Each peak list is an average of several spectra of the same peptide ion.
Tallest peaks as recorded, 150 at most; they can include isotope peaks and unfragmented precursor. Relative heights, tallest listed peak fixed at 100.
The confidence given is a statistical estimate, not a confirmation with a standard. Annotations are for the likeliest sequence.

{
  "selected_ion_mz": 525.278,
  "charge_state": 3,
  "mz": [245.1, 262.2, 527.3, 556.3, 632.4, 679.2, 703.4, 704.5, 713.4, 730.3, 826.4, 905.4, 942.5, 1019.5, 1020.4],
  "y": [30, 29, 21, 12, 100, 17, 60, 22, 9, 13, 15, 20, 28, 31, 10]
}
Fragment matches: 262.2: y2, 632.4: y6, 703.4: y7, 905.4: y9, 1019.5: y10, 942.5: b9, 245.1: y2-NH3, 527.3: a5, 704.5: y7+i, 1020.4: y10+i
Interpretation: IVDNINDSALASVSR
Estimated probability: 90%
Also possible: none
Calculated monoisotopic mass: 1572.8107 Da
Protein match: Fe(2+) transporter FeoB (feoB, P33650)
Taxon: Escherichia coli

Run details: Species of origin: Escherichia coli. Fragmented by HCD. MS2 resolution: low (0.5 m/z tolerance).